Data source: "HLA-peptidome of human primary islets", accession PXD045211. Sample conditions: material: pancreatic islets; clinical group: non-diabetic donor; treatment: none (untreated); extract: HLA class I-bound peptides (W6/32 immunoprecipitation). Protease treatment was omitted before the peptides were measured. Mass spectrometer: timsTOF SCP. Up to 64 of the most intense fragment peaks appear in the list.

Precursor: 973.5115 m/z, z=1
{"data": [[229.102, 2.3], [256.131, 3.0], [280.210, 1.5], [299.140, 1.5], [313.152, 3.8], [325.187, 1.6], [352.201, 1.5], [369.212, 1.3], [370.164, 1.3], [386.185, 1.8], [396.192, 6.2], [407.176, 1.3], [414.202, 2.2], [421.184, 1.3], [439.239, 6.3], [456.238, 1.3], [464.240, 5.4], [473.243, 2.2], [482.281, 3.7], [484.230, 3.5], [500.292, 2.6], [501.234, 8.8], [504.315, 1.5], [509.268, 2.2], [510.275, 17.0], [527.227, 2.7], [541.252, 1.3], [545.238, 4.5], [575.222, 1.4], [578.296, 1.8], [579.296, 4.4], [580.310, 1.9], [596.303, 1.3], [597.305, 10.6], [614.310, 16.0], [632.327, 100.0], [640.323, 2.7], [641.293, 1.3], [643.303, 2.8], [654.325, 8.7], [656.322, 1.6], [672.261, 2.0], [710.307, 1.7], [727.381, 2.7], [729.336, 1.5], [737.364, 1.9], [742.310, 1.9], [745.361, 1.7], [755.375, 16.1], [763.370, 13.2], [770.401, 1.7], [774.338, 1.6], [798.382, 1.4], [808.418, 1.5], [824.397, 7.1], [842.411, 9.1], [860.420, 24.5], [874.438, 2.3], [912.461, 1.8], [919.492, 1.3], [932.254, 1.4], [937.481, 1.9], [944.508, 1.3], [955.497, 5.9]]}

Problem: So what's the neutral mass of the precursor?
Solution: 972.504 Da, found by subtracting 1.00728 from the m/z and multiplying the difference by 1.

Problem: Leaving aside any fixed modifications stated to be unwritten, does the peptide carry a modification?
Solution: No reportable modification.

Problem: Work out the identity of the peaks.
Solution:
464.240: y5
632.327: y7 +PA
763.370: y8 +M
860.420: y9 +P
439.239: b4
510.275: b5 +A
597.305: b6 +S
654.325: b7 +G
755.375: b8 +T
842.411: b9 +S
614.310: y7-H2O
745.361: y8-H2O
579.296: b6-H2O
737.364: b8-H2O
824.397: b9-H2O
482.281: a5
727.381: a8
955.497: parent-H2O
229.102: internal PM
256.131: internal PAS
313.152: internal PASG
414.202: internal PASGT
484.230: internal PMPAS
501.234: internal PASGTS
541.252: internal PMPASG

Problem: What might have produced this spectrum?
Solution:
1. LPMPASGTSL	99%

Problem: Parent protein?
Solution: Growth factor receptor-bound protein 7 (GRB7, Q14451), residues 412 to 421.

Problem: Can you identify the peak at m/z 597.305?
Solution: You are looking at b6 at m/z 597.305, which corresponds to the first 6 residues (LPMPAS), charge 1+.